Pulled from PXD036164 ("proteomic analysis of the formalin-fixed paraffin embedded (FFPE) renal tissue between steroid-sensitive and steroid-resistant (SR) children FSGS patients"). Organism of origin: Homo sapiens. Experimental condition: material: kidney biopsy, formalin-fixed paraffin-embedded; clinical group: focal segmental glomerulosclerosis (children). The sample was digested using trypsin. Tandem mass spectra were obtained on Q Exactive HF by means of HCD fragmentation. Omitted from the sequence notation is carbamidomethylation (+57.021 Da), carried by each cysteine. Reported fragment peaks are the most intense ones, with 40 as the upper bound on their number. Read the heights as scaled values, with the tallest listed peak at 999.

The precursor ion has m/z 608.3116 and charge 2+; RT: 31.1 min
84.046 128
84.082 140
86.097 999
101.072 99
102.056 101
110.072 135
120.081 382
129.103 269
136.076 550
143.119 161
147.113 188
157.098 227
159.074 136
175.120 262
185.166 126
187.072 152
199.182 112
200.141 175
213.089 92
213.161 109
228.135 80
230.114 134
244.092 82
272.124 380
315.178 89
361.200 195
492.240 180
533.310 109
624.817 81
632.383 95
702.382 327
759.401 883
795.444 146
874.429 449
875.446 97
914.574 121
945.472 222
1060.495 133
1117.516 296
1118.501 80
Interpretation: EGAYYVWTVK [very strong, 99%]
Modifications: none; Molecular formula: C59H82N12O16; Matched intensity: 23%; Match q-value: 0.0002; Protein match: Spermatogenesis-associated protein 20 (SPATA20, Q8TB22); Position in protein: 397-406; Protein's organism: Homo sapiens; Observed mass: 1214.609 Da; Residues whose order the peaks leave open: E1-G2, A3-Y4, W7-V9
Peaks accounted for: 136.076: immonium Y | 129.103: y1-18 | 147.113: y1 | 187.072: b2 | 795.444: y6 | 84.082: immonium K-17 | 230.114: a3 | 84.046: immonium E-18 | 533.310: y4 | 102.056: a1 | 632.383: y5
Apparently also in the isolation window: VGDADGPLMWR, 2+, precursor 608.80. Ions: 157.098: b2 | 175.120: y1 | 272.124: b3 | 361.200: y2 | 492.240: y3 | 702.382: y5 | 759.401: y6 | 874.429: y7 | 945.472: y8 | 1060.495: y9 | 1117.516: y10